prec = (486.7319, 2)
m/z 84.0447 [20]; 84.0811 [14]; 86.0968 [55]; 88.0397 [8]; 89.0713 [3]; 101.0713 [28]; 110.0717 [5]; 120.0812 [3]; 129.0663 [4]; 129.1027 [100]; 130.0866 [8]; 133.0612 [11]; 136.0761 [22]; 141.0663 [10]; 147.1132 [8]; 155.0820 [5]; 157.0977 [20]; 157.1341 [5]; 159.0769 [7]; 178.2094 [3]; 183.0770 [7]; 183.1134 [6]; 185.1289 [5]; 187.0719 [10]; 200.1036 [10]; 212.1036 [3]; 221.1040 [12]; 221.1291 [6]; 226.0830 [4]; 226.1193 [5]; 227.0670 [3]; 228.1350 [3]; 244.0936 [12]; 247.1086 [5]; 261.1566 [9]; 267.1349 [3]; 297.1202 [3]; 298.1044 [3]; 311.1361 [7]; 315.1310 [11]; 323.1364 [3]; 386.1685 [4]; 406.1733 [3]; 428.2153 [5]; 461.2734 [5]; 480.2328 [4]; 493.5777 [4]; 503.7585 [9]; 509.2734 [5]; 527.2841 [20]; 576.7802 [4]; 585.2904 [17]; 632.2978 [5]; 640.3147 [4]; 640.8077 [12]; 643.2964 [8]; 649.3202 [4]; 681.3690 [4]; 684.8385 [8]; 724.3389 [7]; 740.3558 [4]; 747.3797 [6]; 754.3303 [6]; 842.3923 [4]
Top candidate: QN[+0.9840]MHSLNK
Match probability: 90%
Runners-up: Q[+0.9840]NMHSLNK (confidence 10%)
PTMs: deamidation on N2
Chemical formula: C39H65N13O14S
Calculated mass: 971.4495 Da
Mass error: -0.2 ppm
Explained intensity: 44%
Backbone bonds with an ion: 4 of 7
Order not fixed by the main ion series: Q1-N2, M3-H4, S5-L6
Peaks accounted for for the leading candidate: 147.1132 = y1; 261.1566 = y2; 461.2734 = y4; 244.0936 = b2; 129.1027 = y1-H2O; 130.0866 = y1-NH3; 226.0830 = b2-H2O; 227.0670 = b2-NH3; 101.0713 = a1; 84.0447 = imm(Q-NH3); 84.0811 = imm(K-NH3); 86.0968 = imm(L/I); 110.0717 = imm(H)

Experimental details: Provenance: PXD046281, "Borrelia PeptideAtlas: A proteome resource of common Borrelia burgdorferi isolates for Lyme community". Sample source (organism): Borreliella burgdorferi. Sample details: run type: fraction series; strain: B31-5A4; extract: total proteome, high pH reversed-phase fractionation; fraction: fraction 14.